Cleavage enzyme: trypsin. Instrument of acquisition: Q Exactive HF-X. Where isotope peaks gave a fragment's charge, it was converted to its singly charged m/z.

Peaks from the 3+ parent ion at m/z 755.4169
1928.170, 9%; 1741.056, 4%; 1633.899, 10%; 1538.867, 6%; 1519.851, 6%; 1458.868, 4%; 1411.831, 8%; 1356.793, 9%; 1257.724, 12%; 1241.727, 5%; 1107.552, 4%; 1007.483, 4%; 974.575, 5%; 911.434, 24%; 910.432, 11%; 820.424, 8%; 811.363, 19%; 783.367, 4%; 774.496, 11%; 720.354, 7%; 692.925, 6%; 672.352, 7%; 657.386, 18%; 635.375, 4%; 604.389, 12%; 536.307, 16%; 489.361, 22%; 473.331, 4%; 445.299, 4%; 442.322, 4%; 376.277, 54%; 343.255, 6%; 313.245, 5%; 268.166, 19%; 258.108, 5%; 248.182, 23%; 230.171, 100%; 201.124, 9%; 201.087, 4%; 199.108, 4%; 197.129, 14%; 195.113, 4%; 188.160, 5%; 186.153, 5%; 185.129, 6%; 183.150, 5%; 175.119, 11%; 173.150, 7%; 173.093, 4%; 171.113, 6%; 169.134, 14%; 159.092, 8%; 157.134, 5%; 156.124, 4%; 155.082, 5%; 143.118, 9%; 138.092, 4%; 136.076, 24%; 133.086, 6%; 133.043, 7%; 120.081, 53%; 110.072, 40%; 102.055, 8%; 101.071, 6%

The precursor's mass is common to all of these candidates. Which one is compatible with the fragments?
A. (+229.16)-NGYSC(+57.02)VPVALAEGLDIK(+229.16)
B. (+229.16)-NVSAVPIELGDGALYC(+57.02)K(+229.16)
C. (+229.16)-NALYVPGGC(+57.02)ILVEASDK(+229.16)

A: (+229.16)-NGYSC(+57.02)VPVALAEGLDIK(+229.16).

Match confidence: 0.99
Peaks accounted for: {"102.06": "imm(E)", "133.04": "imm(C(cam))", "136.08": "imm(Y)", "230.17": "cleaved tag", "258.11": "AEG internal", "268.17": "PVA internal", "376.28": "y1", "489.36": "y2", "536.31": "a3", "604.39": "y3", "774.50": "y5", "783.37": "a5", "811.36": "b5", "910.43": "b6", "974.58": "y7", "1007.48": "b7"}